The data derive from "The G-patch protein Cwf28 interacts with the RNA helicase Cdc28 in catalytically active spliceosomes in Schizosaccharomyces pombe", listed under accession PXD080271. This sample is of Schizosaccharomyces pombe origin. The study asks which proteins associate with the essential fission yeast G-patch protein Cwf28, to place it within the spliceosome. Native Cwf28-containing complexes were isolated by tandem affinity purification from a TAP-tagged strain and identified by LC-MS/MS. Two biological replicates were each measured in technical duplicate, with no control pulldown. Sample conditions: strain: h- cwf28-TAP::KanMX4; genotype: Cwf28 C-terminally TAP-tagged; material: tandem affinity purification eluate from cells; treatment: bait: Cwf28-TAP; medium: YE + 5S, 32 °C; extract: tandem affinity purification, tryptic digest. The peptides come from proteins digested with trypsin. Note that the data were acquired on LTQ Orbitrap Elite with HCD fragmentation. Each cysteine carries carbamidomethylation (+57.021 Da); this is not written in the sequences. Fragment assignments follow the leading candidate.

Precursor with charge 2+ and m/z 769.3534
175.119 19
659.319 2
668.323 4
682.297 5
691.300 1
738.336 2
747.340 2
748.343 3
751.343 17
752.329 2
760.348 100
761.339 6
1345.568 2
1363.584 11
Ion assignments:
175.119	y1 +R
668.323	y10^2
1363.584	b11
682.297	b11^2
659.319	y10-18^2
1345.568	b11-18
760.348	precursor-18^2
Putative peptide: SDRYTERENPDR - 90%
Molecular formula: C61H96N22O25; Theoretical neutral mass: 1536.6917 Da; Share of listed intensity explained: 81%; Bond coverage: 2 of 11; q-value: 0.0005; Observed mass: 1536.692 Da